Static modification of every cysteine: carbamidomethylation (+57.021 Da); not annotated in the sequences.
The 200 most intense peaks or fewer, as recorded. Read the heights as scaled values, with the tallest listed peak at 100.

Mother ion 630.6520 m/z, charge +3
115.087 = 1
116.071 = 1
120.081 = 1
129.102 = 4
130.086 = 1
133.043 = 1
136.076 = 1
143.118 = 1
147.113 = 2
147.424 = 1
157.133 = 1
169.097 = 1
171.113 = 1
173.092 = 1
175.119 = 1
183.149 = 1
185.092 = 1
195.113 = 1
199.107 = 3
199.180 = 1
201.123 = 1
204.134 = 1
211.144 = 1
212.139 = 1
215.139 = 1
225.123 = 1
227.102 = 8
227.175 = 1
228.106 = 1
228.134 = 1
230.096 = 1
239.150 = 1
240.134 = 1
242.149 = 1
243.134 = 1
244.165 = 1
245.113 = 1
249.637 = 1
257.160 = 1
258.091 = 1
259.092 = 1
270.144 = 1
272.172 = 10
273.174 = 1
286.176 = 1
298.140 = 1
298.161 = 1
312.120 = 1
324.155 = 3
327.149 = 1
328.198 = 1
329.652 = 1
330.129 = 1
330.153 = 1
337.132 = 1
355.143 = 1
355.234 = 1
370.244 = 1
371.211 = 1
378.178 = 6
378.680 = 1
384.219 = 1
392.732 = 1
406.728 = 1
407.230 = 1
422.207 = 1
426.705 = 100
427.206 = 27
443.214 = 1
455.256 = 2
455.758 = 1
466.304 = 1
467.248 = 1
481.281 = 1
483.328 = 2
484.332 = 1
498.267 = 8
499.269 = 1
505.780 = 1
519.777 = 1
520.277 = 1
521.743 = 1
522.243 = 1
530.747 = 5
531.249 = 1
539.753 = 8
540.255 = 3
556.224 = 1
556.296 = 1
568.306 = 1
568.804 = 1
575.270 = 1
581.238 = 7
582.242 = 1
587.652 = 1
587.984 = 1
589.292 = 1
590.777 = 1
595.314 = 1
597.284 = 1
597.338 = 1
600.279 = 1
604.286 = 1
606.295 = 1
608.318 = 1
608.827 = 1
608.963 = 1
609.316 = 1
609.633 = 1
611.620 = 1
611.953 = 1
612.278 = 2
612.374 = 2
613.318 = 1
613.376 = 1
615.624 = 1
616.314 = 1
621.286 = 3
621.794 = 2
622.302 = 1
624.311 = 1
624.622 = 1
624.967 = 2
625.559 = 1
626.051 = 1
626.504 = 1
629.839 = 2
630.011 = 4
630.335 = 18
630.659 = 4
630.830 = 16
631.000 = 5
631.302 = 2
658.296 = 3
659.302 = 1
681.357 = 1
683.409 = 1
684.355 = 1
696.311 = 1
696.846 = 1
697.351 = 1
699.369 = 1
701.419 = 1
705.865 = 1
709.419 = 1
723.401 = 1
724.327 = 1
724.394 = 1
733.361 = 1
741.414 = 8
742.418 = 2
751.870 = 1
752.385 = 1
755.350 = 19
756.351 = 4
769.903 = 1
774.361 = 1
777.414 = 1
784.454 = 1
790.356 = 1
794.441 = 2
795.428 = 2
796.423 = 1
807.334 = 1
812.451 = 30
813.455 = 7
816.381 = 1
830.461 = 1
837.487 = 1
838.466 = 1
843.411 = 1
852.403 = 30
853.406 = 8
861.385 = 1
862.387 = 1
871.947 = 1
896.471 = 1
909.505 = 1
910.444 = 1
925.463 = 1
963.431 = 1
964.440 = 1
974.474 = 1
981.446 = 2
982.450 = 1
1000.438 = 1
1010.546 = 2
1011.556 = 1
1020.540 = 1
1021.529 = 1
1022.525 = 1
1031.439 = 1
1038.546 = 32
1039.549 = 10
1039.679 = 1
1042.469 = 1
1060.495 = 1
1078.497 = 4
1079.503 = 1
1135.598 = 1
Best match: KQLLEEAPEPPCPEPR
Confidence in the match: 99%
Elemental formula: C82H132N22O27S
Error: -0.6 ppm
Backbone bonds with an ion: 13 of 15
Order not fixed by the main ion series: K1-Q2, P13-E14
Peak annotations: y7 2+ = 426.705 | b9 = 1038.546 | b7 = 812.451 | y7 = 852.403 | y7 2+ 13C = 427.206 | y6 = 755.350 | y2 = 272.172 | b9 13C = 1039.549 | y4 = 498.267 | int(PE) = 227.102 | y9 2+ = 539.753 | y7 13C = 853.406 | b6 = 741.414 | b7 13C = 813.455 | int(PEPPC) = 581.238 | y6 2+ = 378.178 | y9-H2O 2+ = 530.747 | y6 13C = 756.351 | y9 = 1078.497 | int(PE-CO) = 199.107 | int(PEP) = 324.155 | y9 2+ 13C = 540.255 | y5 = 658.296 | b5 = 612.374 | b7-H2O = 794.441 | y8 = 981.446 | b4 = 483.328 | b6 13C = 742.418 | b7-NH3 = 795.428 | b8 2+ = 455.256 | a9 = 1010.546 | int(PPC) = 355.143 | b10 2+ = 568.306 | b9 2+ = 519.777 | b7 2+ = 406.728 | b9-H2O = 1020.540 | b6-H2O = 723.401 | y9-H2O 2+ 13C = 531.249 | y6 2+ 13C = 378.680 | y10 2+ = 575.270 | a7 = 784.454 | y9 13C = 1079.503 | y5 2+ = 329.652 | y1 = 175.119 | y8-H2O = 963.431 | b3 = 370.244 | b2-H2O 2+ = 120.081 | int(PC) = 258.091 | int(QL) = 242.149 | int(LEEA) = 443.214 | int(LE-CO) = 215.139 | y4 2+ = 249.637 | b6 2+ = 371.211 | b8 2+ 13C = 455.758 | y4 13C = 499.269 | int(LL-CO) = 199.180 | b12 2+ = 696.846 | b10 2+ 13C = 568.804 | int(PEPPC) 13C = 582.242 | int(AP) = 169.097 | b9-NH3 = 1021.529 | int(EAP) = 298.140 | int(EEA) = 330.129 | b2-NH3 = 240.134 | b7 2+ 13C = 407.230 | y2 13C = 273.174 | int(LE) = 243.134 | y8 13C = 982.450 | b8 = 909.505 | y8-H2O 13C = 964.440 | int(EE) = 259.092 | y9-H2O = 1060.495 | int(LL) = 227.175 | a9 13C = 1011.556 | b5 13C = 613.376 | b11-NH3 2+ = 608.318 | b4 13C = 484.332 | b9 2+ 13C = 520.277 | b9-NH3 13C = 1022.525 | b12 2+ 13C = 697.351 | y5 13C = 659.302 | b10 = 1135.598 | b4-NH3 = 466.304 | int(PE) 13C = 228.106 | b6-NH3 = 724.394 | b2-H2O = 239.150 | int(PC-CO) = 230.096 | int(PP) = 195.113 | int(EEA-H2O) = 312.120 | int(QLL) = 355.234 | y5 2+ 13C = 330.153 | int(LE-H2O) = 225.123 | b2 = 257.160 | imm(C(cam)) = 133.043

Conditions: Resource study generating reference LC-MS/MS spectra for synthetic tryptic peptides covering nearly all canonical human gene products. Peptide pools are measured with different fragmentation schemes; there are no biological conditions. The sample: run type: standard. Acquired with HCD fragmentation. Origin: chemical peptide synthesis.